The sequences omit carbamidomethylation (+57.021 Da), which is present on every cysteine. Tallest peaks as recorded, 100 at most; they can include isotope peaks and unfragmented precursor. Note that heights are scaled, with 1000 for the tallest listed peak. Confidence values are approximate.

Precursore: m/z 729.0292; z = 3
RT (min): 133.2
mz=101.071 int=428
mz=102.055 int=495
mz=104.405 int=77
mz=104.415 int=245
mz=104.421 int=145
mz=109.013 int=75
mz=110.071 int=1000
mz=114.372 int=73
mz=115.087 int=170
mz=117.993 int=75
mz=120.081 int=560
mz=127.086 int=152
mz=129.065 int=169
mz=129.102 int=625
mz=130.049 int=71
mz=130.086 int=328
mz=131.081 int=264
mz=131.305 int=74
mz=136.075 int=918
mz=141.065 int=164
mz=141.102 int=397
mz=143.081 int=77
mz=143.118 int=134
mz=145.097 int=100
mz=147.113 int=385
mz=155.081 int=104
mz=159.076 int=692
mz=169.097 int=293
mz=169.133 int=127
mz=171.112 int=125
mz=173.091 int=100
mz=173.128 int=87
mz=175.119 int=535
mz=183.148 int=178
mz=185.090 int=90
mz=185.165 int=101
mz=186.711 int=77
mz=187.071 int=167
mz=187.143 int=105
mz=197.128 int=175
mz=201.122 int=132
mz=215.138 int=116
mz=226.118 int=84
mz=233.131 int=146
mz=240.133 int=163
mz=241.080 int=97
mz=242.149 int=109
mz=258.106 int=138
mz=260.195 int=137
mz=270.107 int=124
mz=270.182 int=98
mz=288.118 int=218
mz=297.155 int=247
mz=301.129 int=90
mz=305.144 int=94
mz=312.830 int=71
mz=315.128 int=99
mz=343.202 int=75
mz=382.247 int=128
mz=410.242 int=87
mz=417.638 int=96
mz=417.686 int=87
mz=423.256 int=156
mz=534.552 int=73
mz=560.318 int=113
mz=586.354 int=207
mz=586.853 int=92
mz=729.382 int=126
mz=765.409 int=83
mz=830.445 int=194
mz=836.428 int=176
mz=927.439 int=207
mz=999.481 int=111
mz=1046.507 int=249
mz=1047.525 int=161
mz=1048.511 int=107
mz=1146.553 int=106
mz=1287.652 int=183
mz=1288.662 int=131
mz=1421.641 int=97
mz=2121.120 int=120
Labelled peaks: 147.113 y1 +K; 260.195 y2 +L; 423.256 y3 +Y; 560.318 y4 +H; 927.439 y7 +GYM[Oxidation]; 159.076 b2 +TG; 288.118 b3 +E; 129.102 y1-H2O; 130.086 y1-NH3; 141.065 b2-H2O; 270.107 b3-H2O; 131.081 a2; 315.128 int GEQ; 101.071 Q immonium; 102.055 E immonium; 110.071 H immonium; 120.081 F immonium; 136.075 Y immonium
Rank 1: TGEQFERPVTIGYM[Oxidation]HYLK (prob. 0.90)
Modifications: oxidation on M14
Precursor error: -0.7 ppm
Intensity explained: 45%
Cleavages seen: 7 of 17
From protein: DNA-directed RNA polymerase subunit beta (rpoB, Q7WRD9)
Residues: 1245-1262
Taxon: Bordetella bronchiseptica
Observed mass: 2184.066 Da
Order not fixed by the main ion series: T1-G2, Q4-I11, G12-M14

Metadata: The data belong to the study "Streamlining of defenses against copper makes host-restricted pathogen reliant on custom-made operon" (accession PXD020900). The sample was sourced from Bordetella bronchiseptica. Proteolysis was carried out with trypsin. Which instrument? Q Exactive.